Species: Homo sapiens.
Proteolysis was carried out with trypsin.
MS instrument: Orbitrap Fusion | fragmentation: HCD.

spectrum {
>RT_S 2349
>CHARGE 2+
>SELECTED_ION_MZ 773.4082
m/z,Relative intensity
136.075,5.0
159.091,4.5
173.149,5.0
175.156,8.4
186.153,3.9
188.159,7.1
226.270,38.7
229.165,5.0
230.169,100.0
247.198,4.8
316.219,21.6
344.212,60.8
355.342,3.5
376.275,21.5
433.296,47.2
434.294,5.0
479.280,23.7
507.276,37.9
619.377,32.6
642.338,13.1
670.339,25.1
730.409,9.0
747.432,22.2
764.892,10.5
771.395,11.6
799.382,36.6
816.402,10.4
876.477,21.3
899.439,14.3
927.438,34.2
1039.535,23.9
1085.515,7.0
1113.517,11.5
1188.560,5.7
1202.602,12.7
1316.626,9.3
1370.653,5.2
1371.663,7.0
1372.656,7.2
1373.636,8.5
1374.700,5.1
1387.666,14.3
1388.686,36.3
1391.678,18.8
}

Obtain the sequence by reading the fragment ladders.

Neutral precursor mass: 1544.802 Da, from m/z 773.4082 at charge 2+.

Starting from water plus a proton (19.018), the y series reads from the C-terminus:
y1 376.275: +357.257 = K(+229.16)
y2 433.296: +57.021 = G
y3 619.377: +186.081 = W
y4 747.432: +128.055 = Q
y5 876.477: +129.045 = E
y6 1039.535: +163.058 = Y
y7 1202.602: +163.067 = Y
Interval from the last y ion to the full peptide (MH+): 343.21 = N with the terminal +229.16

b series read N-terminus first; origin at a proton (1.007):
b1 344.212: +343.205 = N with the terminal +229.16
b2 507.276: +163.064 = Y
b3 670.339: +163.063 = Y
b4 799.382: +129.043 = E
b5 927.438: +128.056 = Q
b6 1113.517: +186.079 = W
Gap from the last b ion to MH+ - H2O: 414.28 = a gap consistent with G + K(+229.16)

The matched peptide is [+229.1629]-NYYEQWGK[+229.1629], calculated mass 1544.803 Da.

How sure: almost certain
Ion assignments:
mz,ion
136.08,Y immonium
159.09,W immonium
230.17,whole tag
316.22,a1
344.21,b1
376.28,y1
433.30,y2
479.28,a2
507.28,b2
619.38,y3
642.34,a3
670.34,b3
730.41,y4-NH3
747.43,y4
764.89,precursor-NH3++
799.38,b4
876.48,y5
899.44,a5
927.44,b5
1039.54,y6
1113.52,b6
1202.60,y7